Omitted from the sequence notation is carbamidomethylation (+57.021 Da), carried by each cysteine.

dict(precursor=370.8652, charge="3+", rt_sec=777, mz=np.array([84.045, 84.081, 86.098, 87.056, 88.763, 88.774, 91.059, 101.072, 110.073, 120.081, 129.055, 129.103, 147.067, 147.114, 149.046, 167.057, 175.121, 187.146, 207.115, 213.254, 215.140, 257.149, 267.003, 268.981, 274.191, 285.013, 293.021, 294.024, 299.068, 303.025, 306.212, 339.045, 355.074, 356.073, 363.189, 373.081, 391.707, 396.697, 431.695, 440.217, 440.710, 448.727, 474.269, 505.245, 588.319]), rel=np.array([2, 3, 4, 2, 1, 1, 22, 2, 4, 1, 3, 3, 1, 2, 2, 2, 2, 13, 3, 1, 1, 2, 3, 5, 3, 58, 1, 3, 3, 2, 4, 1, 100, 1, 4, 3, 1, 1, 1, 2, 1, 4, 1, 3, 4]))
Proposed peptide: TINGHNAEVR
Assignment confidence: 0.90
Could also be: nothing close
Calculated monoisotopic mass: 1109.5578 Da | Error: +14.4 ppm | Cleavage: one end was not made by the enzyme | Order not shown by the fragments: T1-I2, A7-E8
Peak identities: immonium E-H2O at 84.05, immonium L/I at 86.10, immonium N at 87.06, immonium H at 110.07, y1 at 175.12, a2 at 187.15, b2 at 215.14, y2 at 274.19, y6²⁺ at 363.19, y7²⁺ at 391.71, y8-NH3²⁺ at 440.22, y8²⁺ at 448.73, y4 at 474.27, b5-H2O at 505.25, y5 at 588.32

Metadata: Sample species: Homo sapiens. Enzyme used for proteolysis: trypsin. Fragment spectra were generated by HCD and measured on Q Exactive.